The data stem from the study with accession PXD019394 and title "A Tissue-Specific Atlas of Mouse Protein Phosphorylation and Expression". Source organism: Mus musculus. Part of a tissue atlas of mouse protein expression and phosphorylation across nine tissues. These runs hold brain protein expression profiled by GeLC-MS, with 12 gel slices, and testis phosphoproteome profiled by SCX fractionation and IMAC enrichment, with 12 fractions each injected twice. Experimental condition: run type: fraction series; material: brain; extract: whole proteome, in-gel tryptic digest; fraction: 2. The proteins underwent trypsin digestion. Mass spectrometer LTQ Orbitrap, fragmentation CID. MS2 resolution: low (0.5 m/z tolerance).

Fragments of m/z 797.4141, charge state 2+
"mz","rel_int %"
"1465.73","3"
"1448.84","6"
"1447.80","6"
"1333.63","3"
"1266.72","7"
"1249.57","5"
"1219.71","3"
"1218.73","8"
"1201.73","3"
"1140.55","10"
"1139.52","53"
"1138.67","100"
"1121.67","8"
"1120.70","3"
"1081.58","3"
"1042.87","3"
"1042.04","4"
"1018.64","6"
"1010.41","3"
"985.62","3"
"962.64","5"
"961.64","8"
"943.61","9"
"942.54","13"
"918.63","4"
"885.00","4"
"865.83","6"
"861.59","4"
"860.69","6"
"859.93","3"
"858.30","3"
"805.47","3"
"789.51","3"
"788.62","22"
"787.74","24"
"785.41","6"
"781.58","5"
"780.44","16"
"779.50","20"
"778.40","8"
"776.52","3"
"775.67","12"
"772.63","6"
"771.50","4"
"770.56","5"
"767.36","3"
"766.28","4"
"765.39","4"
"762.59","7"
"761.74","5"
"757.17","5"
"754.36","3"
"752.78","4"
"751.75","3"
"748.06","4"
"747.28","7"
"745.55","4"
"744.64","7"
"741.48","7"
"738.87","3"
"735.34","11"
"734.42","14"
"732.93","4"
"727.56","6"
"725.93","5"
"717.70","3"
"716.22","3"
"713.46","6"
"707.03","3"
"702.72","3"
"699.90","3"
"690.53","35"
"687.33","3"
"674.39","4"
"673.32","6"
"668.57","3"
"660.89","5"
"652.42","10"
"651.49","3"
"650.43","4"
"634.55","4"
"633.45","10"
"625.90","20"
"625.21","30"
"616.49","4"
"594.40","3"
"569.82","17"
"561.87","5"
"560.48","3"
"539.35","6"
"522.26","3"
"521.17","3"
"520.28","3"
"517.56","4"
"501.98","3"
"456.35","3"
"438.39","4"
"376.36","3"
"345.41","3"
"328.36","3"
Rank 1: TLLQPVHATGAENDK
Match probability: 99%
Lower-ranked matches: none close
Formula: C68H112N20O24
Calculated monoisotopic mass: 1592.8158 Da
Precursor mass error: -1.4 ppm
Backbone bonds with an ion: 10 of 14
From protein: Ral GTPase-activating protein subunit alpha-1 (Ralgapa1, Q6GYP7)
Taxon: Mus musculus
Peak labels: 1138.67: y11 | 1139.52: y11 isotope | 690.53: y13++ | 569.82: y11++ | 734.42: y7 | 942.54: y9 | 633.45: y6 | 652.42: b6 | 1121.67: y11-NH3 | 1218.73: b12 | 961.64: b9 | 1266.72: y12 | 1447.80: b14 | 1018.64: b10 | 1448.84: b14 isotope | 860.69: b8 | 962.64: b9 isotope | 438.39: b4-H2O | 328.36: b3 | 1201.73: b12-NH3 | 805.47: y8 | 456.35: b4 | 1219.71: b12 isotope | 1120.70: y11-H2O | 376.36: y3